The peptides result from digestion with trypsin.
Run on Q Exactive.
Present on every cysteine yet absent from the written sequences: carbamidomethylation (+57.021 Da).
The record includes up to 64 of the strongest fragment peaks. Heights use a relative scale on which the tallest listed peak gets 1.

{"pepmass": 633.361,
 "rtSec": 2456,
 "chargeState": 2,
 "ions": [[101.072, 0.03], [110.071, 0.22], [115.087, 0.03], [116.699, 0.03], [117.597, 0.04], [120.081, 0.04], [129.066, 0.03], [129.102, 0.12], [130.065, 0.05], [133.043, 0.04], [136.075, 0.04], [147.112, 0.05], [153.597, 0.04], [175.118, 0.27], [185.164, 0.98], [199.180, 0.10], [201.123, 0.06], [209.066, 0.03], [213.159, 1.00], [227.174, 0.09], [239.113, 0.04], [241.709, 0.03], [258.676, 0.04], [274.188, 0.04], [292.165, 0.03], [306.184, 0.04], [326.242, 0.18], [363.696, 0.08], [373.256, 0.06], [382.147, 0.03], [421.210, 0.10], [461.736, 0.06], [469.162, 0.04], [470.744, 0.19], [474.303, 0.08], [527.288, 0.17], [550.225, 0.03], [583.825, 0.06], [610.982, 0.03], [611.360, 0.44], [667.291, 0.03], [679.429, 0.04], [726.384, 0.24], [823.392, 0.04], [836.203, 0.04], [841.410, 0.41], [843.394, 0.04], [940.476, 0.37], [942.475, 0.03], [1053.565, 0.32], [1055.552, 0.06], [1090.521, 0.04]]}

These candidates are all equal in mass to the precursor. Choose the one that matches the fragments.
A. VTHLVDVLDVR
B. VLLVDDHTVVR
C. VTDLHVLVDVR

B = VLLVDDHTVVR.

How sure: 99%
Peak identities: 213.159 is b2, 185.164 is a2, 611.360 is y5, 841.410 is y7, 940.476 is y8, 1053.565 is y9, 175.118 is y1, 726.384 is y6, 110.071 is Imm-H, 470.744 is y8++, 326.242 is b3, 527.288 is y9++, 199.180 is int(LL-CO), 421.210 is y7++, 227.174 is int(LL), 363.696 is y6++, 474.303 is y4, 583.825 is y10++, 373.256 is y3, 461.736 is y8-H2O++, 201.123 is int(TV), 274.188 is y2, 239.113 is int(HT), 823.392 is y7-H2O, 306.184 is y5++, 469.162 is int(DDHT)